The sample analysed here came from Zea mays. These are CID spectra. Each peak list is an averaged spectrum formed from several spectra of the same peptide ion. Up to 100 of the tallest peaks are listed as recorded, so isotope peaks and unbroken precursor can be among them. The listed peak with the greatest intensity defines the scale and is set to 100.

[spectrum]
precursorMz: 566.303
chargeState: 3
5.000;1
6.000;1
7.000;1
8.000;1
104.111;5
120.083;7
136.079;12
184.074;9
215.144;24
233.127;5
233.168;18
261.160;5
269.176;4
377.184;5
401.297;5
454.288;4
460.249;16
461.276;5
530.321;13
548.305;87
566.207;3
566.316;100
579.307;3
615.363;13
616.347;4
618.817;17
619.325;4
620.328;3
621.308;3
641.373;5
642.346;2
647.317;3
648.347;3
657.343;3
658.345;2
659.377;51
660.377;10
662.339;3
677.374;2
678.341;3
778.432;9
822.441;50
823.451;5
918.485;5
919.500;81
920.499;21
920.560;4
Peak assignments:
919.500 y7
659.377 y5
822.441 y6
920.499 y7+i
233.168 a2
618.817 y10(2+)
460.249 y7(2+)
615.363 b6
530.321 y4
136.079 imm(Y)
660.377 y5+i
778.432 b7
120.083 imm(F)
401.297 y3
823.451 y6+i
261.160 b2
461.276 b4
641.373 y5-H2O
619.325 y10(2+)+i
662.339 y11(2+)
642.346 y5-NH3
Sequences that fit:
1. LFLSPGYPYEEILR - 99%
PTMs: none | Molecular formula: C82H121N17O22 | Monoisotopic mass: 1695.8872 Da | Bonds covered: 9 of 13